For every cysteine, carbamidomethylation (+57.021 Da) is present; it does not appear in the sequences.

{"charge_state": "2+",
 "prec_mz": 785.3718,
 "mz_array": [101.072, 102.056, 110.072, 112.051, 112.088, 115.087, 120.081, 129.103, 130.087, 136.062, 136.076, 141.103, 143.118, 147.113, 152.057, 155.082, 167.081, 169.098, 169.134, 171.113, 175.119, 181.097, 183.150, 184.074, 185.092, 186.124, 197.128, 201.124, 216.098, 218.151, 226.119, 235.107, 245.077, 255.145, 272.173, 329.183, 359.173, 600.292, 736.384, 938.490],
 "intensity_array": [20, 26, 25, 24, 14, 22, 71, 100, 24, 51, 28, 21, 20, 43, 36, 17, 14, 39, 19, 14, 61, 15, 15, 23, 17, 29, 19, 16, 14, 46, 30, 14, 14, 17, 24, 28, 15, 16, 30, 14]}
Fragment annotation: 147.113 (y1 +K); 218.151 (y2 +A); 186.124 (b2 +KG); 129.103 (y1-18); 130.087 (y1-17); 201.124 (y2-17); 329.183 (y3-18); 169.098 (b2-17); 255.145 (b3-98); 736.384 (parent-98(2+)); 102.056 (Imm-E)
Peptide matches: {"KGS[Phospho]ELGTLDELEAK": "possible, 60%", "KGSELGT[Phospho]LDELEAK": "unlikely, 25%"}
Protein: Cell morphogenesis protein Sog2 (NCU03360, Q1K505)
Protein positions: 369-382
Taxon: Neurospora crassa

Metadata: The origin of the sample is Neurospora crassa. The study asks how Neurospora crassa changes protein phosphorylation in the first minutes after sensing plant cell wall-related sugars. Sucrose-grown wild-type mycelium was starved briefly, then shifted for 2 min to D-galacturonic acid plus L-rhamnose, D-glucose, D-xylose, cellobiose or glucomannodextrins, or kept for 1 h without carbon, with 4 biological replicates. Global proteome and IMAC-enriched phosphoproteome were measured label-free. The sample: strain: FGSC 2489; genotype: wild type; medium: Vogel's salts, pre-grown on 2% sucrose; treatment: D-xylose; dose: 2 mM; time: 2 minute; extract: IMAC phosphopeptide enrichment. Proteolysis was carried out with trypsin. MS/MS acquired on Q Exactive.